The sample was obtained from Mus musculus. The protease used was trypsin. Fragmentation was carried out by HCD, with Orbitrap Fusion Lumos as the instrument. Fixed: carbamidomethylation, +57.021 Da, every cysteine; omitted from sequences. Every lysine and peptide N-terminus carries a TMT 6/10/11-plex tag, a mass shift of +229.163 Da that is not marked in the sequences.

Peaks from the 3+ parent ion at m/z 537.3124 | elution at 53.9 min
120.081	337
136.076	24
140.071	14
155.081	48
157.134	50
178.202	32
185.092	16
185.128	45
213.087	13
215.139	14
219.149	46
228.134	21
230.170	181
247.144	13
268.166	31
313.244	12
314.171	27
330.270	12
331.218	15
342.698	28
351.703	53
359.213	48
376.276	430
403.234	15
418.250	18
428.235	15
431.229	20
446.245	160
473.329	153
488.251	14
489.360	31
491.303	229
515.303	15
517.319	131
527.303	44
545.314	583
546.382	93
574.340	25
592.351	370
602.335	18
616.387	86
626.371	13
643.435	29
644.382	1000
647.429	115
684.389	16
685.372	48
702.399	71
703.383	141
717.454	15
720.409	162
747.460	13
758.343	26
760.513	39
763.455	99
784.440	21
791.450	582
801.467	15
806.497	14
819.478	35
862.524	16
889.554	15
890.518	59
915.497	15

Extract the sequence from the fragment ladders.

Precursor at m/z 537.3124 and 3+, hence neutral mass 1608.915 Da.

y series from the C-terminal end, starting value H2O + H+ (19.018):
y1 376.276: +357.258 = K(+229.16)
y2 491.303: +115.027 = D
y3 592.351: +101.048 = T
y4 720.409: +128.058 = Q
y5 819.478: +99.069 = V
MH+ exceeds the last y ion by 790.44, corresponding to an open gap

Series: b; read from: N-terminus; start: a proton (1.007):
b1 359.213: +358.206 = E with the terminal +229.16
b2 446.245: +87.032 = S
b3 545.314: +99.069 = V
b4 644.382: +99.068 = V
b5 791.450: +147.068 = F
b6 890.518: +99.068 = V

Record: peptide ESVVFVQTDK, matched; mass 1608.913 Da, calculated.

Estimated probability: 0.99
What each peak is: immonium F 120.08; int. VF-28 219.15; int. VQ 228.13; whole tag 230.17; int. VF 247.14; a1 331.22; y4-18(2+) 351.70; b1 359.21; y1 376.28; a2 418.25; b2-18 428.24; b2 446.25; y2 491.30; a3 517.32; b3-18 527.30; b3 545.31; y3-18 574.34; y3 592.35; a4 616.39; b4 644.38; y4-18 702.40; y4-17 703.38; y4 720.41; a5 763.46; b5 791.45; y5-18 801.47; y5 819.48; a6 862.52; b6 890.52